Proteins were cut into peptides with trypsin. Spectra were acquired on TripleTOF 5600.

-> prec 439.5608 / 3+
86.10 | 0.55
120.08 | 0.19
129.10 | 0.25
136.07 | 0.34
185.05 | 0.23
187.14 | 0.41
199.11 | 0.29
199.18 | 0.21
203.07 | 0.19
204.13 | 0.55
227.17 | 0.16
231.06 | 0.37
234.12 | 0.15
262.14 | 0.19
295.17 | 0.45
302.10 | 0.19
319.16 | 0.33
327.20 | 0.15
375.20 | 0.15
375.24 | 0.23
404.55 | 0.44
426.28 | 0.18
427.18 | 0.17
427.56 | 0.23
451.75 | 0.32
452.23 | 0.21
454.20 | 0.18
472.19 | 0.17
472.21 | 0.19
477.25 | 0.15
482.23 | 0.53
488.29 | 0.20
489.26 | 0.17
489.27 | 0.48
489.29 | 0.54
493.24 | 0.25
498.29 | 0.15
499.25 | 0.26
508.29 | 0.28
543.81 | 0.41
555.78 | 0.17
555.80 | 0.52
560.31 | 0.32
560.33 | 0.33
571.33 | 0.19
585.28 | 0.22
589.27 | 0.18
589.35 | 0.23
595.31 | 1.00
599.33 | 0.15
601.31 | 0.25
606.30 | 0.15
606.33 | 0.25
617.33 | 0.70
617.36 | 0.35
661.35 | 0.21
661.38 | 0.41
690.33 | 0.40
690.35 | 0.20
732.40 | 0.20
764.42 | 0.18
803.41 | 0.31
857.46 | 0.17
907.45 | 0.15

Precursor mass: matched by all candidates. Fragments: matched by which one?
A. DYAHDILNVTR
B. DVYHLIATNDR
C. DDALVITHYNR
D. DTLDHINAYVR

C.

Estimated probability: 0.99
Fragment matches: 86.10 (imm L/I), 543.81 (y9++), 690.33 (y5), 231.06 (b2), 136.07 (imm Y), 451.75 (y7++), 803.41 (y6), 508.29 (y8++), 601.31 (y10++), 452.23 (y3), 302.10 (b3), 203.07 (a2), 589.27 (y4)